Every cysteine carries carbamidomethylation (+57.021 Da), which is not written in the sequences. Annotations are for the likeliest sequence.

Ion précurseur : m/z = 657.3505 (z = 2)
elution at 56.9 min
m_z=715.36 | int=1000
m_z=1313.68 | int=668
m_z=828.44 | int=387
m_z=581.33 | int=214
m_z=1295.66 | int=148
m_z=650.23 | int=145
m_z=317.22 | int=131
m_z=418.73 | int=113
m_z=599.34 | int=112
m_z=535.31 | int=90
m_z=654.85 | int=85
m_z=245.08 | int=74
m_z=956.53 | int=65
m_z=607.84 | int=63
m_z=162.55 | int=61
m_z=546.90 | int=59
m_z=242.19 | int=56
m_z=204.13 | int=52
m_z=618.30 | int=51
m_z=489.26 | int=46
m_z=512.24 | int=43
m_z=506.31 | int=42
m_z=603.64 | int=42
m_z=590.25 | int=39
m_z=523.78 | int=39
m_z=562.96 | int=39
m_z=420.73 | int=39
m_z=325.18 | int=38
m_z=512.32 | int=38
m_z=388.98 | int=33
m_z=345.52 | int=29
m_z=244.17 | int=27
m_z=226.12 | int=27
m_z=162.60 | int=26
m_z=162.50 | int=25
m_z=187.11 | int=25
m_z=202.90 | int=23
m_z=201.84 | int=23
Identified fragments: y2+ at 204.13, y3+ at 317.22, y5+ at 489.26, y7+ at 715.36, y8+ at 828.44, y9+ at 956.53, y10++ at 535.31, b2+ at 245.08, b5+ at 599.34, y2-NH3+ at 187.11, b5-H2O+ at 581.33, precursor+ at 1313.68, internal-LK at 242.19, internal-PEGDL at 512.24
Call: EDLKLPEGDLGK [0.99]
Modifications: none
Precursor error: -0.8 ppm
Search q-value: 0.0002

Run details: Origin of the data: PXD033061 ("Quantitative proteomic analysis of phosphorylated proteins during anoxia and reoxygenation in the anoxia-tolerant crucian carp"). Organism: Carassius carassius. Sample details: material: brain; extract: phosphopeptides (TiO2 enrichment). Cleaved with trypsin. The peptides were measured on Q Exactive.